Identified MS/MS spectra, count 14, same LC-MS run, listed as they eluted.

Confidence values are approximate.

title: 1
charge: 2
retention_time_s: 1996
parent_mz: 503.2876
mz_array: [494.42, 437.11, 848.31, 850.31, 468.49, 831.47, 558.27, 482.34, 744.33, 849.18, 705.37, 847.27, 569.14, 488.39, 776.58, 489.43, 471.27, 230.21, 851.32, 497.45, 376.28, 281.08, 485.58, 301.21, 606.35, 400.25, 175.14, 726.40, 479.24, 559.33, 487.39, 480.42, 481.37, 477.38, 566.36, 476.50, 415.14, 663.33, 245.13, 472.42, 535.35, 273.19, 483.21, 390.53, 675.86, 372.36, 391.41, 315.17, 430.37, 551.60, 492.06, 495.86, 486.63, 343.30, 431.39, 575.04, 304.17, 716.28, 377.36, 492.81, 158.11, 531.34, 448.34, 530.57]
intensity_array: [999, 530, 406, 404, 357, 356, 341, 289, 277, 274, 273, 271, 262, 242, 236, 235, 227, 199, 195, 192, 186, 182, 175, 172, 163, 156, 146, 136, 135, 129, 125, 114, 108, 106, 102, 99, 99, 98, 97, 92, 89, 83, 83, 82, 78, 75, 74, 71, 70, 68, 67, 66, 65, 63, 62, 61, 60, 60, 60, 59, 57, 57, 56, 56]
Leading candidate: [TMT6plex]-AVASWSR
Estimated confidence: 99%
Precursor error: +0.0 ppm
Annotated peaks: 175.14 [y1 +R], 448.34 [y3 +WS], 535.35 [y4 +S], 606.35 [y5 +A], 705.37 [y6 +V], 301.21 [b1 +[TMT6plex]-A], 400.25 [b2 +V], 471.27 [b3 +A], 558.27 [b4 +S], 744.33 [b5 +W], 831.47 [b6 +S], 158.11 [y1-NH3], 245.13 [y2-NH3], 726.40 [b5-H2O], 273.19 [a1], 372.36 [a2], 494.42 [prec-H2O^2+], 472.42 [b3 iso1], 559.33 [b4 iso1]

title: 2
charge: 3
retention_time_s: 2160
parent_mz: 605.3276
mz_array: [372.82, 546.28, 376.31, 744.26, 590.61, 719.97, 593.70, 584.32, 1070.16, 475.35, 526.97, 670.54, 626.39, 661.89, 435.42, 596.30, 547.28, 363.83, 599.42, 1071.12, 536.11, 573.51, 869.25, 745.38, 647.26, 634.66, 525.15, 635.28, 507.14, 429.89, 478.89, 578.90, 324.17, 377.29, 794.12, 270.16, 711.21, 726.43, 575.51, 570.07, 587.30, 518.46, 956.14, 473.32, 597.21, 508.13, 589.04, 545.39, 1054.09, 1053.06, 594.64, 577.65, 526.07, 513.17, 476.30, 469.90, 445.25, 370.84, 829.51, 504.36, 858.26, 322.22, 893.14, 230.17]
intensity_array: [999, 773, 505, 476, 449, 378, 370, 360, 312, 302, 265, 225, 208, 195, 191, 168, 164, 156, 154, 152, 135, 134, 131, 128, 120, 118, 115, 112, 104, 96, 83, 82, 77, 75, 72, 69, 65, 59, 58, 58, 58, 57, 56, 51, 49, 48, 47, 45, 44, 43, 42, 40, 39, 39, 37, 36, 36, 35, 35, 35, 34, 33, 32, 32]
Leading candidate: [TMT6plex]-TSGAPPESNPGDVK[TMT6plex]
Estimated confidence: 99%
Precursor error: -0.8 ppm
Annotated peaks: 376.31 [y1 +K[TMT6plex]], 475.35 [y2 +V], 590.61 [y3 +D], 647.26 [y4 +G], 324.17 [y4^2+], 744.26 [y5 +P], 372.82 [y5^2+], 429.89 [y6^2+ +N], 473.32 [y7^2+ +S], 634.66 [y10^2+ +PPE], 546.28 [b4], 869.25 [b7 +PPE], 435.42 [b7^2+], 478.89 [b8^2+ +S], 536.11 [b9^2+ +N], 584.32 [b10^2+ +P], 719.97 [b13^2+ +GDV], 726.43 [y5-H2O], 526.97 [b9-H2O^2+], 670.54 [y11^2+ or b12^2+], 599.42 [prec-H2O^3+], 377.29 [y1 iso1], 476.30 [y2 iso1], 547.28 [b4 iso1], 745.38 [y5 iso1]

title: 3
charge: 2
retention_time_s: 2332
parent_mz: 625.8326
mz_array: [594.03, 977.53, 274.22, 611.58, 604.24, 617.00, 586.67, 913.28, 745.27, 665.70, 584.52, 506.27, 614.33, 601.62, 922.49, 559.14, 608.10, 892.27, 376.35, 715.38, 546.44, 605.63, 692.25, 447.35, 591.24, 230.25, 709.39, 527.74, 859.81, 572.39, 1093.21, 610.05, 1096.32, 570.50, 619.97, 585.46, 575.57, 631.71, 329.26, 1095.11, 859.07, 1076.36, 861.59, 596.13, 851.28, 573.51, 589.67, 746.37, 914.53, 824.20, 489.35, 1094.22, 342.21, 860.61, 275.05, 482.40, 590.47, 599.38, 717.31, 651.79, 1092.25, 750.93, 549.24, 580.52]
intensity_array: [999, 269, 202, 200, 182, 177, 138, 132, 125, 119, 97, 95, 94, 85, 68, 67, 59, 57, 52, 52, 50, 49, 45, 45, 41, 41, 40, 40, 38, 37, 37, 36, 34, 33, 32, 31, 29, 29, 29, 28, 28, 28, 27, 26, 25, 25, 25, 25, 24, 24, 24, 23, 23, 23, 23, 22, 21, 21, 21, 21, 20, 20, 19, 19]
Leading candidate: [TMT6plex]-VTEGEFPSR
Estimated confidence: 90%
Precursor error: +0.1 ppm
Annotated peaks: 506.27 [y4], 692.25 [y6 +GE], 329.26 [b1 +[TMT6plex]-V], 559.14 [b3 +TE], 745.27 [b5 +GE], 892.27 [b6 +F], 1076.36 [b8 +PS], 617.00 [prec-H2O^2+], 746.37 [b5 iso1]

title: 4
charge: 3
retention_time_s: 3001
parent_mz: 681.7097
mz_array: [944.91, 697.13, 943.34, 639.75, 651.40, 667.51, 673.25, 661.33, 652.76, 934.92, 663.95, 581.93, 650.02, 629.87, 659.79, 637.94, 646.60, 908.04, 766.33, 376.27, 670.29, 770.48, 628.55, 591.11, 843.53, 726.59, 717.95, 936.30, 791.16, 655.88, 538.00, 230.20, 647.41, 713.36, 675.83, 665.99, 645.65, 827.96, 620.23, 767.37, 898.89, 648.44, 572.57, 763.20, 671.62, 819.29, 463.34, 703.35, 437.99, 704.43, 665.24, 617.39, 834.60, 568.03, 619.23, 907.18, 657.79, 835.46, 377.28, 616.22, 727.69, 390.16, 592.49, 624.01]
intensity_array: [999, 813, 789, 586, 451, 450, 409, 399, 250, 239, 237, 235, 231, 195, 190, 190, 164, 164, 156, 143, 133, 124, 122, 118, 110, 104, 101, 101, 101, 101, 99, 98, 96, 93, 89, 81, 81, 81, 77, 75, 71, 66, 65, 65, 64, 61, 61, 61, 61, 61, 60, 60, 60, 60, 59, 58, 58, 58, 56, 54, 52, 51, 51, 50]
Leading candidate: [TMT6plex]-C[Carbamidomethyl]QTVSK[TMT6plex]DDFQK[TMT6plex]
Estimated confidence: 99%
Precursor error: -0.1 ppm
Annotated peaks: 376.27 [y1 +K[TMT6plex]], 651.40 [y3 +FQ], 766.33 [y4 +D], 713.36 [y8^2+], 827.96 [y10^2+ +QT], 390.16 [b1 +[TMT6plex]-C[Carbamidomethyl]], 619.23 [b3 +QT], 581.93 [b6^2+ +VSK[TMT6plex]], 639.75 [b7^2+ +D], 697.13 [b8^2+ +D], 770.48 [b9^2+ +F], 834.60 [b10^2+ +Q], 675.83 [prec-H2O^3+], 767.37 [y4 iso1]

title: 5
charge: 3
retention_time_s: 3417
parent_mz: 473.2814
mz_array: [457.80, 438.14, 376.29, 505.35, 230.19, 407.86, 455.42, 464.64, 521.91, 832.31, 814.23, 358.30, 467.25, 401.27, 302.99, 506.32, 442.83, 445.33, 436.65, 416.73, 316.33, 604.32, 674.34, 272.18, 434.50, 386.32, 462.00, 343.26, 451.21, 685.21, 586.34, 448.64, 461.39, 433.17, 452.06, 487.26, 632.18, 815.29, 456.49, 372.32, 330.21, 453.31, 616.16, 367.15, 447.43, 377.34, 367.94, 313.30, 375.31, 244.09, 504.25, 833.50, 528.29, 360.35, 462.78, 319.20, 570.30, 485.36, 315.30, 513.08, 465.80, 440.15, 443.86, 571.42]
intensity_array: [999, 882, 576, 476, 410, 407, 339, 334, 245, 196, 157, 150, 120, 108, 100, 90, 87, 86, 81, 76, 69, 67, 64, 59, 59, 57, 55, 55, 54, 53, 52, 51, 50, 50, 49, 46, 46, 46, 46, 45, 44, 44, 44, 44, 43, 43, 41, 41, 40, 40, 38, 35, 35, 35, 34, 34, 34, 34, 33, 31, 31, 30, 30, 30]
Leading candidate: [TMT6plex]-DAAVVEVEK[TMT6plex]
Estimated confidence: 85%
Next best: [TMT6plex]-EVQDIVEK[TMT6plex], 15%
Precursor error: -0.4 ppm
Annotated peaks for the first candidate: 376.29 [y1 +K[TMT6plex]], 505.35 [y2 +E], 604.32 [y3 +V], 302.99 [y3^2+], 832.31 [y5 +VE], 814.23 [b6], 407.86 [b6^2+], 521.91 [b8^2+ +VE], 358.30 [y1-H2O or y4-H2O^2+], 467.25 [prec-H2O^3+], 377.34 [y1 iso1], 506.32 [y2 iso1], 815.29 [b6 iso1], 833.50 [y5 iso1]

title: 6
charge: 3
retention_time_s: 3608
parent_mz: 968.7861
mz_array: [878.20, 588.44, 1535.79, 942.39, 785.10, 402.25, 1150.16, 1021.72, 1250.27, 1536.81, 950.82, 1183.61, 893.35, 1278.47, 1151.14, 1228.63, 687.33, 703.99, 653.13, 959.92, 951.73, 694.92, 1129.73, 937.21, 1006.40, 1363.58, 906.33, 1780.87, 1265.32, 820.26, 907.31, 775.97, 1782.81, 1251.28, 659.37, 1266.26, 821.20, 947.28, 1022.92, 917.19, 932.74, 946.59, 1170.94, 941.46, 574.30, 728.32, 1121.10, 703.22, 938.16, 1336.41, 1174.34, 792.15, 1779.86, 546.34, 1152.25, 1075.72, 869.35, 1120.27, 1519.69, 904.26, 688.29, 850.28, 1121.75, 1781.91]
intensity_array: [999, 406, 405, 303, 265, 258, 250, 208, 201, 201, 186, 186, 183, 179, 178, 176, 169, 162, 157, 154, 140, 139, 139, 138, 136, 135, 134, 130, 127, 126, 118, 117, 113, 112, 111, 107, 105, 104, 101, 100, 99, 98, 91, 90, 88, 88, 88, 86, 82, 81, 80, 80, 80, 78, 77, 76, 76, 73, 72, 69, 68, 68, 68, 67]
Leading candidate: [TMT6plex]-K[TMT6plex]C[Carbamidomethyl]ALEDETYADGAETEVDC[Carbamidomethyl]NR
Estimated confidence: 99%
Precursor error: +1.6 ppm
Annotated peaks: 893.35 [y7], 1265.32 [y11], 1336.41 [y12 +A], 588.44 [b6^2+], 653.13 [b7^2+ +E], 785.10 [b9^2+ +TY], 820.26 [b10^2+ +A], 878.20 [b11^2+ +D], 906.33 [b12^2+ +G], 942.39 [b13^2+ +A], 1006.40 [b14^2+ +E], 1121.75 [b16^2+ +TE], 1170.94 [b17^2+ +V], 1228.63 [b18^2+ +D], 546.34 [y4-H2O], 792.15 [y6 or y14-H2O^2+], 1266.26 [y11 iso1]

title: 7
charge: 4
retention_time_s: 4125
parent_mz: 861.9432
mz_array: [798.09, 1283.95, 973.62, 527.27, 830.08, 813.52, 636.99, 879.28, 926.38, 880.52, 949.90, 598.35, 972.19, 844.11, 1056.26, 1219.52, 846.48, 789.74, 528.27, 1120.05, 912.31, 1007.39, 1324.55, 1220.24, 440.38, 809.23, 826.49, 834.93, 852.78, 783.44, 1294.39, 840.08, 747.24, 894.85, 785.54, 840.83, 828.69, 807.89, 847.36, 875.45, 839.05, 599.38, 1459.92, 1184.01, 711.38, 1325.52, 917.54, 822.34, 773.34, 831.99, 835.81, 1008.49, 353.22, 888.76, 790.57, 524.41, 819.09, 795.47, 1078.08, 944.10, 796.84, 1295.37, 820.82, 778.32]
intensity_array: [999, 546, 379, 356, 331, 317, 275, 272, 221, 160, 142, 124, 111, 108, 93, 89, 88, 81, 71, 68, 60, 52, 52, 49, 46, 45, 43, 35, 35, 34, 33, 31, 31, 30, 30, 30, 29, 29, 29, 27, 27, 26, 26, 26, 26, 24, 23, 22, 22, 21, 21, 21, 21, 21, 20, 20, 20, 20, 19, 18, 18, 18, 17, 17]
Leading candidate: [TMT6plex]-YSEATEHPGAPPQPPPPQQQAQPALAPPSAR
Estimated confidence: 90%
Precursor error: +0.3 ppm
Annotated peaks: 527.27 [y5], 598.35 [y6 +A], 711.38 [y7 +L], 879.28 [y9 +PA], 440.38 [y9^2+], 1007.39 [y10 +Q], 926.38 [y18^2+], 524.41 [b7^2+], 636.99 [b10^2+ +PGA], 798.09 [b13^2+ +PPQ], 846.48 [b14^2+ +P], 894.85 [b15^2+ +P], 1056.26 [b18^2+ +PPQ], 1120.05 [b19^2+ +Q], 1184.01 [b20^2+ +Q], 1219.52 [b21^2+ +A], 1283.95 [b22^2+ +Q], 1459.92 [b26^2+], 528.27 [y5 iso1], 599.38 [y6 iso1], 1008.49 [y10 iso1]

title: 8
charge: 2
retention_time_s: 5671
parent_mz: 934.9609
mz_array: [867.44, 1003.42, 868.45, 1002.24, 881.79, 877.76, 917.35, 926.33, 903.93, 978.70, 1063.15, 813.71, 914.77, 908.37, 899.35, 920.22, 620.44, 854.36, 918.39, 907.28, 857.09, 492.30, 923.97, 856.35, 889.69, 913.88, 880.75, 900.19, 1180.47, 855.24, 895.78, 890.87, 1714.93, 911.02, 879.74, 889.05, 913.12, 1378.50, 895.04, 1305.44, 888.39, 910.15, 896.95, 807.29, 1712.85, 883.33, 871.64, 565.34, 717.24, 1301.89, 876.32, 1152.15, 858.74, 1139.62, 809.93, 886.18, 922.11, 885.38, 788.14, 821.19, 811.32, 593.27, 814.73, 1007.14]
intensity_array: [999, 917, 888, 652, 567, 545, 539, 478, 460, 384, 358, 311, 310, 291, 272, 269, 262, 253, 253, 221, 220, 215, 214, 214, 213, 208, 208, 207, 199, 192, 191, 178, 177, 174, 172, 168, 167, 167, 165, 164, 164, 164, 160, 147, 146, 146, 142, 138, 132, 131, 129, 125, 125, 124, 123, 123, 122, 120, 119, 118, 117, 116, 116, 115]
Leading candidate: [TMT6plex]-FDTMYDGPSYSK[TMT6plex]
Estimated confidence: 90%
Precursor error: +0.2 ppm
Annotated peaks: 867.44 [y6], 492.30 [b2 +[TMT6plex]-FD], 593.27 [b3 +T], 1002.24 [b6 +MYD], 565.34 [a3], 926.33 [prec-H2O^2+]

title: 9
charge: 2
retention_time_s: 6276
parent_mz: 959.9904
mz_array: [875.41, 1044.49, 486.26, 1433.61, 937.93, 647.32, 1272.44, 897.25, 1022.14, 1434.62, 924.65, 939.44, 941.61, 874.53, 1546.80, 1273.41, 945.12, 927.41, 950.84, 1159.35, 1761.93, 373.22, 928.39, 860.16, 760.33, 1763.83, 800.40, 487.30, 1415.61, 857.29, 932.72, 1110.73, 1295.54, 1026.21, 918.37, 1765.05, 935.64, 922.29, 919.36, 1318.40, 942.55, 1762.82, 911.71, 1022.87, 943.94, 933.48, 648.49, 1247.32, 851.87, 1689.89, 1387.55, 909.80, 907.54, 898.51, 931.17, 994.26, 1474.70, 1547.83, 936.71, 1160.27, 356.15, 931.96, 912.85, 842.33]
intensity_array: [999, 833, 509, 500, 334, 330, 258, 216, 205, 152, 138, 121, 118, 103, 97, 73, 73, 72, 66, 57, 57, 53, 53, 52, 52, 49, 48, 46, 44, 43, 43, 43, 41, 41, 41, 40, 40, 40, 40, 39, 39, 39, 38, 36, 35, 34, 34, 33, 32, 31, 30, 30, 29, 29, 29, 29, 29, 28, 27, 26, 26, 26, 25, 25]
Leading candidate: [TMT6plex]-SQSDLDFPGAADIPTR
Estimated confidence: 99%
Precursor error: +1.4 ppm
Annotated peaks: 373.22 [y3 +PTR], 486.26 [y4 +I], 800.40 [y8], 897.25 [y9 +P], 1044.49 [y10 +F], 1272.44 [y12 +LD], 1387.55 [y13 +D], 1474.70 [y14 +S], 647.32 [b4], 760.33 [b5 +L], 875.41 [b6 +D], 1022.14 [b7 +F], 1318.40 [b11], 1433.61 [b12 +D], 1546.80 [b13 +I], 356.15 [y3-NH3], 857.29 [b6-H2O], 1415.61 [b12-H2O], 487.30 [y4 iso1], 648.49 [b4 iso1], 1273.41 [y12 iso1], 1434.62 [b12 iso1], 1547.83 [b13 iso1]

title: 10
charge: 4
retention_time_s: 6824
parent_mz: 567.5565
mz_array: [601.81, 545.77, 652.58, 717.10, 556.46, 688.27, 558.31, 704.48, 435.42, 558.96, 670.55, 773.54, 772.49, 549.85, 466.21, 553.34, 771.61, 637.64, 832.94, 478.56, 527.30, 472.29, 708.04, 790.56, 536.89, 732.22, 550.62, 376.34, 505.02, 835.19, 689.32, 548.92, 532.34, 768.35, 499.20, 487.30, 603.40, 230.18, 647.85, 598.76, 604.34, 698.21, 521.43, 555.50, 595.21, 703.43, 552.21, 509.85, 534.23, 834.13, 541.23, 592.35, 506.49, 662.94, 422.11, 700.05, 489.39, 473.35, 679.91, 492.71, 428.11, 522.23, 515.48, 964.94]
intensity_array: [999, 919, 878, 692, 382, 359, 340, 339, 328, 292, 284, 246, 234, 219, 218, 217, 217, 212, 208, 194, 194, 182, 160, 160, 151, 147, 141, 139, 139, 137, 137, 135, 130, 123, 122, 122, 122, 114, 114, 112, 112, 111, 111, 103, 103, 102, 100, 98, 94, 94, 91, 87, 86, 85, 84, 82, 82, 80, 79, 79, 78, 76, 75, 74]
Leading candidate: [TMT6plex]-LEESFETLK[TMT6plex]EHYQR
Estimated confidence: 99%
Precursor error: -1.3 ppm
Annotated peaks: 466.21 [y3 +YQR], 603.40 [y4 +H], 732.22 [y5 +E], 545.77 [y6^2+ +K[TMT6plex]], 601.81 [y7^2+ +L], 652.58 [y8^2+ +T], 435.42 [y8^3+], 717.10 [y9^2+ +E], 790.56 [y10^2+ +F], 556.46 [y11^3+ +S], 472.29 [b2 +[TMT6plex]-LE], 688.27 [b4 +ES], 768.35 [b9^2+], 832.94 [b10^2+ +E], 689.32 [b4 iso1]

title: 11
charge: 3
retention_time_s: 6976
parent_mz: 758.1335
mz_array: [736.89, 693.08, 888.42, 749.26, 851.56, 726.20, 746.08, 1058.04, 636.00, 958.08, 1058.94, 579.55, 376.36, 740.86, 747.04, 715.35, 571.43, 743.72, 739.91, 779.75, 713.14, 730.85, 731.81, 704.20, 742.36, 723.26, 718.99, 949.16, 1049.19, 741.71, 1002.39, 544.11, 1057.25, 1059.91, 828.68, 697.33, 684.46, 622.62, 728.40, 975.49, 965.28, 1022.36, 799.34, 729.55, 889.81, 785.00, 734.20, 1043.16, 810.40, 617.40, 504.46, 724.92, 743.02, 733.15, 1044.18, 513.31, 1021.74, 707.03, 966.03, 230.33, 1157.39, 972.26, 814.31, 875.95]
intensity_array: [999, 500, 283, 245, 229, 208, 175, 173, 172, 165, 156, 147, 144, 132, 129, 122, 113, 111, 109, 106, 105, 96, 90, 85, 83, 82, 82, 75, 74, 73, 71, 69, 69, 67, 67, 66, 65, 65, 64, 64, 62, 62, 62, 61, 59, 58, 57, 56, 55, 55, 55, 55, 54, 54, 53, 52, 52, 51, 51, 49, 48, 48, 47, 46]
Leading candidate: [TMT6plex]-IIDK[TMT6plex]TQLNPSSLQK[TMT6plex]
Estimated confidence: 99%
Precursor error: +0.7 ppm
Annotated peaks: 376.36 [y1 +K[TMT6plex]], 504.46 [y2 +Q], 617.40 [y3 +L], 704.20 [y4 +S], 888.42 [y6 +PS], 622.62 [y9^2+ +QLN], 851.56 [y11^2+ +K[TMT6plex]T], 571.43 [b3 +[TMT6plex]-IID], 579.55 [b6^2+ +K[TMT6plex]TQ], 636.00 [b7^2+ +L], 693.08 [b8^2+ +N], 785.00 [b10^2+ +PS], 828.68 [b11^2+ +S], 949.16 [b13^2+ +LQ]

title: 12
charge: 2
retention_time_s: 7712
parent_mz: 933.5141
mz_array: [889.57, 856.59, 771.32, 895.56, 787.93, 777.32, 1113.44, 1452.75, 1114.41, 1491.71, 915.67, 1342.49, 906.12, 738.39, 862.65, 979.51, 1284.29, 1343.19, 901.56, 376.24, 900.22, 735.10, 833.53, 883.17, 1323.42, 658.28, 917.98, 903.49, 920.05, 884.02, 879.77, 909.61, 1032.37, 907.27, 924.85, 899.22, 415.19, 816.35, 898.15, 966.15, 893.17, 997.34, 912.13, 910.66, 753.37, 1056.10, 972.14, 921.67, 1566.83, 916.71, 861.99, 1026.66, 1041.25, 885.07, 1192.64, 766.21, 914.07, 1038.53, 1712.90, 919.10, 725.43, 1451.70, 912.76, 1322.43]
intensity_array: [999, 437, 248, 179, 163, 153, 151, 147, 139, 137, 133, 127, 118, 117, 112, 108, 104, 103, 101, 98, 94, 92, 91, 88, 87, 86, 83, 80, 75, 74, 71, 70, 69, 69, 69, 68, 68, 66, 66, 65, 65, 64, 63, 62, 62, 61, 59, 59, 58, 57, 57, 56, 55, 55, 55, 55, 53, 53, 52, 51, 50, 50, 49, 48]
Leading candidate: [TMT6plex]-ANPQLFAEFQDK[TMT6plex]
Estimated confidence: 90%
Precursor error: +2.5 ppm
Annotated peaks: 376.24 [y1 +K[TMT6plex]], 766.21 [y4 +FQD], 895.56 [y5 +E], 1113.44 [y7 +FA], 1451.70 [y10 +PQL], 415.19 [b2 +[TMT6plex]-AN], 753.37 [b5 +PQL], 900.22 [b6 +F], 725.43 [a5]

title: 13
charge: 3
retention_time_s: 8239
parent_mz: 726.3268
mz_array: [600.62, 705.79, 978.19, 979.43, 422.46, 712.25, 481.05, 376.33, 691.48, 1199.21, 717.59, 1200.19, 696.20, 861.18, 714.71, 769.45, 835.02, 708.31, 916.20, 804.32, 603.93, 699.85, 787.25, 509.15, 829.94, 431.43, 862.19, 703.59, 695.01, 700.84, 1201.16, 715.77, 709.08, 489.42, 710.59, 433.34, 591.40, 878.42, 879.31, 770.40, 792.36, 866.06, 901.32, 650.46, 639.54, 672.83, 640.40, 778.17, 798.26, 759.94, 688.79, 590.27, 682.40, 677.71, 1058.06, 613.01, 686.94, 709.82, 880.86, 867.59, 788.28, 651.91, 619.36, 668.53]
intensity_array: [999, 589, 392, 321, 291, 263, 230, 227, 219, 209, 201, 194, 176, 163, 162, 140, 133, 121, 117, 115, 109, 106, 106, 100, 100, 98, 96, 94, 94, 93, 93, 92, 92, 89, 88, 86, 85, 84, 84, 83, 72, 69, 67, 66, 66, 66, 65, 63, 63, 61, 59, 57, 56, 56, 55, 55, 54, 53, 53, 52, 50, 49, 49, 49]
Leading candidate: [TMT6plex]-SVDC[Carbamidomethyl]TSVPEWFMSSC[Carbamidomethyl]R
Estimated confidence: 99%
Precursor error: -0.2 ppm
Annotated peaks: 509.15 [y4], 787.25 [y6 +FM], 600.62 [y9^2+ +PEW], 792.36 [b5], 978.19 [b7 +SV], 696.20 [b10^2+ +PEW], 769.45 [b11^2+ +F], 835.02 [b12^2+ +M], 878.42 [b13^2+ +S], 686.94 [b10-H2O^2+], 788.28 [y6 iso1]

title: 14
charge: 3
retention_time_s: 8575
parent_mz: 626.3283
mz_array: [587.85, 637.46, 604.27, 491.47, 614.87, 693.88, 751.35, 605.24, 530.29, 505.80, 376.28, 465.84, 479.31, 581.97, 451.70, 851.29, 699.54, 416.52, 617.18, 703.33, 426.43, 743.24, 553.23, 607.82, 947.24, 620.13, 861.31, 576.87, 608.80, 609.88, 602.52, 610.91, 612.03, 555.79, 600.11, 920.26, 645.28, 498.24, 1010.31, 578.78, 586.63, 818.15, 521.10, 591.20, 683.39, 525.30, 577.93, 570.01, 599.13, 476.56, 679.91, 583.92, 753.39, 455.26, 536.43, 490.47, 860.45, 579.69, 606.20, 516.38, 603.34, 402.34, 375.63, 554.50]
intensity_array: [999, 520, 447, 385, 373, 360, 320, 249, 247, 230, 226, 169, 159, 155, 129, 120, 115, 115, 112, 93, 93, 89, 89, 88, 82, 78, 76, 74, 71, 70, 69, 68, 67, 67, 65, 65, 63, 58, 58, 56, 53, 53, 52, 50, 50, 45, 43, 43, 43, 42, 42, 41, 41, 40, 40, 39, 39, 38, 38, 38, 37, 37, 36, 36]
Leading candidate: [TMT6plex]-MHM[Oxidation]WVEDVLDK[TMT6plex]
Estimated confidence: 95%
Precursor error: +0.1 ppm
Annotated peaks: 376.28 [y1 +K[TMT6plex]], 491.47 [y2 +D], 604.27 [y3 +L], 703.33 [y4 +V], 947.24 [y6 +ED], 498.24 [b2 +[TMT6plex]-MH], 645.28 [b3 +M[Oxidation]], 416.52 [b4^2+ +W], 465.84 [b5^2+ +V], 530.29 [b6^2+ +E], 587.85 [b7^2+ +D], 637.46 [b8^2+ +V], 693.88 [b9^2+ +L], 751.35 [b10^2+ +D], 607.82 [y8-H2O^2+], 617.18 [a3 or y8^2+]

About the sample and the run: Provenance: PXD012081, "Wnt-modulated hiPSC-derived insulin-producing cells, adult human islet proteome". Material from Homo sapiens was analysed. Experimental condition: run type: fraction series; material: hiPSC-derived pancreatic endocrine cells and adult pancreatic islets (mixed in TMT pool); extract: basic pH reversed-phase peptide fraction. The digesting enzyme was trypsin. The peptide ions were fragmented by CID; the mass spectrometer was Orbitrap Fusion. Fragment m/z values are accurate only to about 0.5.